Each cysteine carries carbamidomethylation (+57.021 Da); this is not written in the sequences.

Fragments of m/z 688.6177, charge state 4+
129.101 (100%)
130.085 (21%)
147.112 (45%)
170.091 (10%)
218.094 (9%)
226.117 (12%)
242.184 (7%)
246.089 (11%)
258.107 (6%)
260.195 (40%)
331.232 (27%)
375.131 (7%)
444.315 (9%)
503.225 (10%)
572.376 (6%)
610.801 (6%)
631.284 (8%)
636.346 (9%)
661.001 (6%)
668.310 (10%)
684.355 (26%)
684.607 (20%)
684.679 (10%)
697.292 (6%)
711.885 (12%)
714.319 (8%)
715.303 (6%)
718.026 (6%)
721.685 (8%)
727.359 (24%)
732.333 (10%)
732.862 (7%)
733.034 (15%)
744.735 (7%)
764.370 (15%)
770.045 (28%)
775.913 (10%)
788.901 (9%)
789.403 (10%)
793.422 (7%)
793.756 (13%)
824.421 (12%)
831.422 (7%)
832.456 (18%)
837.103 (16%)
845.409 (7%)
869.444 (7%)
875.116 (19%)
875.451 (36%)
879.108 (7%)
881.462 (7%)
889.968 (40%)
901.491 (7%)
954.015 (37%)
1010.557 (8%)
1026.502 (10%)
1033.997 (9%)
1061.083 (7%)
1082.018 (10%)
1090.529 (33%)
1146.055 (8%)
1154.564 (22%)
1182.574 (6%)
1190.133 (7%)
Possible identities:
* KNMEQTIKDLQHRLDEAEQIALK (high)
Modified residues: none
Calculated monoisotopic mass: 2750.4385 Da
Order taken from the database: H12-D15, E16-E18
Explained peaks: 147.11 is y1, 260.20 is y2, 331.23 is y3, 444.32 is y4, 572.38 is y5, 901.49 is y8, 711.89 is y12^2, 775.91 is y13^2, 832.46 is y14^2, 889.97 is y15^2, 954.02 is y16^2, 636.35 is y16^3, 1010.56 is y17^2, 1061.08 is y18^2, 793.42 is y20^3, 837.10 is y21^3, 875.12 is y22^3, 503.23 is b4, 631.28 is b5, 732.33 is b6, 845.41 is b7, 1090.53 is b18^2, 727.36 is b18^3, 1154.56 is b19^2, 770.05 is b19^3, 831.42 is b21^3, 129.10 is y1-18, 130.09 is y1-17, 242.18 is y2-18, 881.46 is y15-17^2, 226.12 is b2-17, 714.32 is b6-18, 715.30 is b6-17, 1082.02 is b18-17^2, 1146.06 is b19-17^2, 218.09 is NM-28 internal, 246.09 is NM internal, 258.11 is EQ internal, 375.13 is NME internal, 793.76 is y20^3 iso1, 875.45 is y22^3 iso1

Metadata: Species sampled: Homo sapiens. Recorded for this sample: clinical group: histologically normal; time: fetal; material: heart; extract: basic reversed-phase peptide fractionation; method: basic reversed-phase fractionation, LTQ Orbitrap Elite; fraction: 08. Peptides were generated by digestion with trypsin. Precursor fragmentation: HCD.